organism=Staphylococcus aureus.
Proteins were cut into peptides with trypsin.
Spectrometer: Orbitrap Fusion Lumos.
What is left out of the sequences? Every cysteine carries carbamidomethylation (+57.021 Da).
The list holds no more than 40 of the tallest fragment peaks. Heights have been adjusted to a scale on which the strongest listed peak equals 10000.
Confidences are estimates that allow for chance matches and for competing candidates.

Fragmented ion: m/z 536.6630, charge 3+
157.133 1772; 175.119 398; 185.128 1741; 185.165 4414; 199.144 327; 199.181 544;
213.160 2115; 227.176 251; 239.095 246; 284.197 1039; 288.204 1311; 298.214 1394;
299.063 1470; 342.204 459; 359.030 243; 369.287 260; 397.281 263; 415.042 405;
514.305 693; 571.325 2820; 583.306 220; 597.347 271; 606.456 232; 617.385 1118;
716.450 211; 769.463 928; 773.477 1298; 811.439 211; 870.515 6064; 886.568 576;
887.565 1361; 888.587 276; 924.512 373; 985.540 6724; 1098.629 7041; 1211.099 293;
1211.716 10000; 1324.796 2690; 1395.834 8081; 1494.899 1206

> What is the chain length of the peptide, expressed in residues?
It contains 14 residues.

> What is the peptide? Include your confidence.
IVAILLDTK(but)GPEIR, 90%

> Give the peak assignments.
int(AI-CO) = 157.13; y1 = 175.12; int(AI) = 185.13; a2 = 185.17; int(IL-CO) = 199.18; b2 = 213.16; int(IL) = 227.18; b3 = 284.20; y2 = 288.20; int(AIL) = 298.21; int(LLD) = 342.20; a4 = 369.29; b4 = 397.28; y4 = 514.31; y5 = 571.33; y10-H2O^2+ = 597.35; y6 = 769.46; y7 = 870.52; y8 = 985.54; y9 = 1098.63; y10 = 1211.72; y11 = 1324.80; y12 = 1395.83; y13 = 1494.90

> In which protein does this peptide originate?
Pyruvate kinase (pyk, Q99TG5), residues 60 to 73.

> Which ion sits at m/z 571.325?
The peak at m/z 571.325 comes from y5, that is, the last 5 residues (GPEIR), charge 1+.

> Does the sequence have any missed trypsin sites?
Count: 0.